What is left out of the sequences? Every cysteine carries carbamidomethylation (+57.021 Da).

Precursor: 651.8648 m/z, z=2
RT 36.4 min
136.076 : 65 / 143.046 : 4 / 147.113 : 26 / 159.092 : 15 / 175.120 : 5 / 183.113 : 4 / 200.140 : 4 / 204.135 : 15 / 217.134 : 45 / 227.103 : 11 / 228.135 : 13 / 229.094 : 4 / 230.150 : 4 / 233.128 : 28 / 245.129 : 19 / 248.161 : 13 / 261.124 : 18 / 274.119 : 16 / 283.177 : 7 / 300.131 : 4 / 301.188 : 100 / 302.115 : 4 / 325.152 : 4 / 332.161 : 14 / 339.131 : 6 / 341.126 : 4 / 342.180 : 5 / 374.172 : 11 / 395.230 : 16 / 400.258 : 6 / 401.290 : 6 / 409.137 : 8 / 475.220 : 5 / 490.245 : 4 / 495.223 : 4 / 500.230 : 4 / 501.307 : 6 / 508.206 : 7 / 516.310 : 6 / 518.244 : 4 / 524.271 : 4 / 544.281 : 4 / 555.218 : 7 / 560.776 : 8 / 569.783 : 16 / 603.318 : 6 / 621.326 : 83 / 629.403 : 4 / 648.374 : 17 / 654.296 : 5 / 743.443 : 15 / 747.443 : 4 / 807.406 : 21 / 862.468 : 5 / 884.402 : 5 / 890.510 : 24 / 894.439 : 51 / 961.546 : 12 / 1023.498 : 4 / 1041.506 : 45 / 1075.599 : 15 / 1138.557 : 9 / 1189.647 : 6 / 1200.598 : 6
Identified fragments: 175.120 -> y1 +R; 401.290 -> y3 +IL; 516.310 -> y4 +D; 629.403 -> y5 +L; 743.443 -> y6 +N; 890.510 -> y7 +F; 961.546 -> y8 +A; 1075.599 -> y9 +N; 1189.647 -> y10 +N; 228.135 -> b2 +IN; 342.180 -> b3 +N; 325.152 -> b3-NH3; 200.140 -> a2
Top hit: INNAFNLDILR
Confidence in the match: 90%
Chemical formula: C58H95N17O17 | Matched intensity: 13% | Measured neutral mass: 1301.715 Da
Probable second peptide in the scan: YPFSWPEFTK/2 at m/z 651.32, with 147.113 -> y1; 248.161 -> y2; 261.124 -> b2; 395.230 -> y3; 495.223 -> b4; 524.271 -> y4; 621.326 -> y5; 807.406 -> y6; 894.439 -> y7; 1041.506 -> y8; 1138.557 -> y9

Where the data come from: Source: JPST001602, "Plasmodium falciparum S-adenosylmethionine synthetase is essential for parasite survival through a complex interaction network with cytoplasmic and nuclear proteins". Sample conditions: organism: Plasmodium falciparum; strain: NF54; extract: streptavidin pull-down of biotinylated proteins; method: nanoLC-MS/MS Orbitrap Exploris 480 DDA positive mode. The digestion used trypsin. Note that fragmentation was by HCD.